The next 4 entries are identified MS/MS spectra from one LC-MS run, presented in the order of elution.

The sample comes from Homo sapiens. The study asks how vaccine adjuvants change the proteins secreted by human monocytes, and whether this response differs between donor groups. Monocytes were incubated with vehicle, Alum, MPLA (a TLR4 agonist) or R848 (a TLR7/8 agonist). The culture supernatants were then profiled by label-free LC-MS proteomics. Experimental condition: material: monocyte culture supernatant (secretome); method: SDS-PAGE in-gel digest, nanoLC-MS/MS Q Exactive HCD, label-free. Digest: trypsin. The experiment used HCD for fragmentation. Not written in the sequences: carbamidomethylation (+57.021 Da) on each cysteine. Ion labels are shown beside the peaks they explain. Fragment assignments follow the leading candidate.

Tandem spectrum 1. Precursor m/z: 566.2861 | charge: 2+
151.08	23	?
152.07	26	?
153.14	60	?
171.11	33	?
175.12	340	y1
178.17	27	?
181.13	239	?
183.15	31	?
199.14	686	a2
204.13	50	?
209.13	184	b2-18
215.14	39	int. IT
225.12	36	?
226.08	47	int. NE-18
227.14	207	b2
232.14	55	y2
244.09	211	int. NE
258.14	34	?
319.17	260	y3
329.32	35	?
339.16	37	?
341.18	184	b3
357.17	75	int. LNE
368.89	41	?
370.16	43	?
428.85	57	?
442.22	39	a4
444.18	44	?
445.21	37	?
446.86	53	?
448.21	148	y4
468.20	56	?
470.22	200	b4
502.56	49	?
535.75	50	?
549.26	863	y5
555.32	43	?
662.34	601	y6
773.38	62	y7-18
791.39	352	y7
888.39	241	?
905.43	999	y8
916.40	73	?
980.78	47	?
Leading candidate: [Acetyl]-ALNEITESGR (very high, 99%)
Theoretical neutral mass: 1130.5568 Da
Matched intensity: 79%
Residues whose order the peaks leave open: A1-L2

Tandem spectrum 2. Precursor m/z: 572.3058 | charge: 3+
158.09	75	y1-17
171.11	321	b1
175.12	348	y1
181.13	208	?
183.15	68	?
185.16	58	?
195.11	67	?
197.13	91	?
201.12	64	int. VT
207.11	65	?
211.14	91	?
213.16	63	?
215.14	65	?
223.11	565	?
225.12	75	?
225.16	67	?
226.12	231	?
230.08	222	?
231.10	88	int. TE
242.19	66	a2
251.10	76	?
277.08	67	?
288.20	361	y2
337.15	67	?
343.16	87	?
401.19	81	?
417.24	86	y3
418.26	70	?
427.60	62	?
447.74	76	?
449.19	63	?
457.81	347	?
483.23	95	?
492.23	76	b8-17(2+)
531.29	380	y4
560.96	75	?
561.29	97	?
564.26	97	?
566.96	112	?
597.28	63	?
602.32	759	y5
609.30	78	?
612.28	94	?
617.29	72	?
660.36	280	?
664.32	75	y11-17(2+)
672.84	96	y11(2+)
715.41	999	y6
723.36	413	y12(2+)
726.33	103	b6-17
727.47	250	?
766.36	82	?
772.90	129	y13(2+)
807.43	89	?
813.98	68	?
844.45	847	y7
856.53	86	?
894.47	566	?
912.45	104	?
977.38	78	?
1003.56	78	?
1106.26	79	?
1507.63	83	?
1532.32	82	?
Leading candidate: [Acetyl]-KVTEENKELANELR (very high, 99%)
Theoretical neutral mass: 1713.8897 Da
Matched intensity: 48%
Residues whose order the peaks leave open: E4-K7

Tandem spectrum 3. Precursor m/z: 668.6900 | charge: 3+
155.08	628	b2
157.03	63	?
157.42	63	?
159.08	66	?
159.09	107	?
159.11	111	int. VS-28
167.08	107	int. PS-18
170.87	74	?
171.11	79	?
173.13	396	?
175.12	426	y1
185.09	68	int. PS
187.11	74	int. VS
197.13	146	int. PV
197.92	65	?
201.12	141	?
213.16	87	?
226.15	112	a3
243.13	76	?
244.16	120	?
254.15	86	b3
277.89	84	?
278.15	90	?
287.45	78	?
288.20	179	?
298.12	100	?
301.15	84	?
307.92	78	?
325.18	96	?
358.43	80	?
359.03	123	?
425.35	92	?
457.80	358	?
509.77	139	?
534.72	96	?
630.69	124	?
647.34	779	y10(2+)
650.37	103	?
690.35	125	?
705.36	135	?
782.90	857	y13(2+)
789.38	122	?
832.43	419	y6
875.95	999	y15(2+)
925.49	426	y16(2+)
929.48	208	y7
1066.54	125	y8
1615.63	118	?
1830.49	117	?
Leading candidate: GPVSVGVDARHPSFFLYR (high, 90%)
Theoretical neutral mass: 2003.0377 Da
Matched intensity: 59%
Residues whose order the peaks leave open: G1-P2, S4-V5, G6-D8, A9-R10, S13-Y17

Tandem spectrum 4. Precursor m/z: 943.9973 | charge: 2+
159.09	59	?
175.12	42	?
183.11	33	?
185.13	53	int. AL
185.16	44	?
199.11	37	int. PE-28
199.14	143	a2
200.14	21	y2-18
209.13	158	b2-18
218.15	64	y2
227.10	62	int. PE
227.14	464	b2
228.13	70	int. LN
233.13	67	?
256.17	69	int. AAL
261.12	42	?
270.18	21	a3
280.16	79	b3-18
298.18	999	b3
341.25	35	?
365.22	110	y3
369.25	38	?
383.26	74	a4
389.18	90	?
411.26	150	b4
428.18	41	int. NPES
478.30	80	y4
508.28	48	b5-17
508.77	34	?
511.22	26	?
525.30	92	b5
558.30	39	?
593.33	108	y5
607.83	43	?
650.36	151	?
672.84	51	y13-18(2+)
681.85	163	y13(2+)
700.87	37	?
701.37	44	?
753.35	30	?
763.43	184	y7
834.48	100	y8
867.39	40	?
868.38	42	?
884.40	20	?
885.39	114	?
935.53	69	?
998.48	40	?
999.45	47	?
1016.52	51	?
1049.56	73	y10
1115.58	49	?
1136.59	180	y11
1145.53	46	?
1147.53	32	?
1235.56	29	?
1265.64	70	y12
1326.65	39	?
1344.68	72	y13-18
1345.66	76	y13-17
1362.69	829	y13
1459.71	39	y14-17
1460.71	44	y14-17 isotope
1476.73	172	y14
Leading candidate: [Acetyl]-LAALNPESNTAGLDIFAK (very high, 99%)
Theoretical neutral mass: 1885.9785 Da
Matched intensity: 77%
Residues whose order the peaks leave open: L1-A2, N9-T10, G12-L13, A17-K18